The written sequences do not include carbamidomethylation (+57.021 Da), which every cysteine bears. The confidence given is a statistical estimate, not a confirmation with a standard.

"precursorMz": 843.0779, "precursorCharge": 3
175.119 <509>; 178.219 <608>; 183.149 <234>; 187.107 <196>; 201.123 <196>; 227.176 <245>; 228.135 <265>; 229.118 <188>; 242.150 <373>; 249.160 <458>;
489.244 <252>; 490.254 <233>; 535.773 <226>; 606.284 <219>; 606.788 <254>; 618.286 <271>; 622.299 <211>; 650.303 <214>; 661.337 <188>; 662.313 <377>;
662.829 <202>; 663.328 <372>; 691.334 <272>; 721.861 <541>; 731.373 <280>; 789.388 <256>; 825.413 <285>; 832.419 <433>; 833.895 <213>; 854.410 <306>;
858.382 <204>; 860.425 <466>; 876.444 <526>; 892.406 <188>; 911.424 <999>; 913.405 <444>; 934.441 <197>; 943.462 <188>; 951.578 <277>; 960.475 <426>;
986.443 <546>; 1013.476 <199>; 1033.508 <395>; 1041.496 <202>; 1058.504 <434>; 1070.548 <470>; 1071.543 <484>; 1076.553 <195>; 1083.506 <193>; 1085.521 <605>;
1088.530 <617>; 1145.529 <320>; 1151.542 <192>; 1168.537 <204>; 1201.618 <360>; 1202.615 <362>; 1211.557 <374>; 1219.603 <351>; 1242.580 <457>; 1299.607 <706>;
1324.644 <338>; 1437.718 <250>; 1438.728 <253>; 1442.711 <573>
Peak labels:
  175.119 y1+
  662.313 y6+
  876.444 y8+
  1076.553 y10+
  1442.711 y14+
  721.861 y14++
  858.382 b8+
  986.443 b9+
  1085.521 b10+
  1083.506 y21-H2O++
Interpretation: VPFCGPGE[Methyl]QVPGPDSLTLGDDSIR, probability 35%
Neutral mass: 2526.212 Da

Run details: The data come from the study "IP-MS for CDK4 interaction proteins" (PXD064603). Species of origin: Homo sapiens. Flag immunoprecipitation-mass spectrometry was used to find proteins that interact with CDK4, seeking deubiquitinases that control CDK4 stability. HEK-293T cells were transfected with Flag-tagged CDK4 or an empty Flag vector and the anti-Flag pull-downs were compared. Experimental condition: strain: HEK-293T; material: cells; genotype: Flag empty vector; treatment: anti-Flag immunoprecipitation; time: 48 h after transfection; extract: Flag M2-agarose pull-down, SDS-PAGE. Protease for the digest: trypsin. The measurements used Orbitrap Fusion Lumos as the mass spectrometer and HCD for fragmentation.